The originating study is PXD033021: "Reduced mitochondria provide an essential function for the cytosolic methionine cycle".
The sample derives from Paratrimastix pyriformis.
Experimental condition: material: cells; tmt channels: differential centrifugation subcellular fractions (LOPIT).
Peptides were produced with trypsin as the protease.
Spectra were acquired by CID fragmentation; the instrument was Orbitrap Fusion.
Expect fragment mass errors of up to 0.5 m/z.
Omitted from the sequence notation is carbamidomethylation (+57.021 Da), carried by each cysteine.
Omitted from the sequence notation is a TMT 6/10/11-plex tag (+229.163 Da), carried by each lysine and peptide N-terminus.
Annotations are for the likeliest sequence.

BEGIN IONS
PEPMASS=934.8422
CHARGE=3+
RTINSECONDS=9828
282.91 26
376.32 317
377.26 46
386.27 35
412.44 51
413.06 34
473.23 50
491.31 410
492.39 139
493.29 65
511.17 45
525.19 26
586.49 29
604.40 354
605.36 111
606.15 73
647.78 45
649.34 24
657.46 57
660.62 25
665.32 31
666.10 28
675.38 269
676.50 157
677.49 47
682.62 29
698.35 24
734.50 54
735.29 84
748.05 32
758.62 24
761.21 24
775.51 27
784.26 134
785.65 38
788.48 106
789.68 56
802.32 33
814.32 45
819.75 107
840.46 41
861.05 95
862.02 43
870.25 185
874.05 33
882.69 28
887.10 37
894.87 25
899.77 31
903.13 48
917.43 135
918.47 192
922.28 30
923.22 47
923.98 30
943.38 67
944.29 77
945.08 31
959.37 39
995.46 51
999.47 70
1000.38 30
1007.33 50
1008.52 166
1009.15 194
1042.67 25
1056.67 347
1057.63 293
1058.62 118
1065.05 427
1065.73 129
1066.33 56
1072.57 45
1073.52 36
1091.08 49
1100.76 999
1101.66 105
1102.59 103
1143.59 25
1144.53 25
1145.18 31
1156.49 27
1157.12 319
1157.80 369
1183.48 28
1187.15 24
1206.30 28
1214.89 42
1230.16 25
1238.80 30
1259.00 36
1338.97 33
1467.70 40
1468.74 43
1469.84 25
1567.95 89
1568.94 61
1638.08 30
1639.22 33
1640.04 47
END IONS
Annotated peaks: 376.32 y1, 491.31 y2, 604.40 y3, 675.38 y4, 788.48 y5, 917.43 y6, 874.05 y14++, 386.27 b2, 1056.67 b8, 1467.70 b12, 734.50 b12++, 784.26 b13++, 819.75 b14++, 870.25 b15++, 1065.05 b18++, 657.46 y4-H2O, 861.05 b15-H2O++, 377.26 y1 isotope, 492.39 y2 isotope, 605.36 y3 isotope, 1057.63 b8 isotope, 1468.74 b12 isotope
Proposed peptide: GVGQGWELPNAEVATFELALDK - confident, 99%
Molecular formula: C122[13C]8H202N28[15N]2O38
Matched intensity: 41%
Bonds covered: 12 of 21
Precursor neutral mass: 2801.505 Da
Order not fixed by the main ion series: G1-V2, G3-L8, P9-E12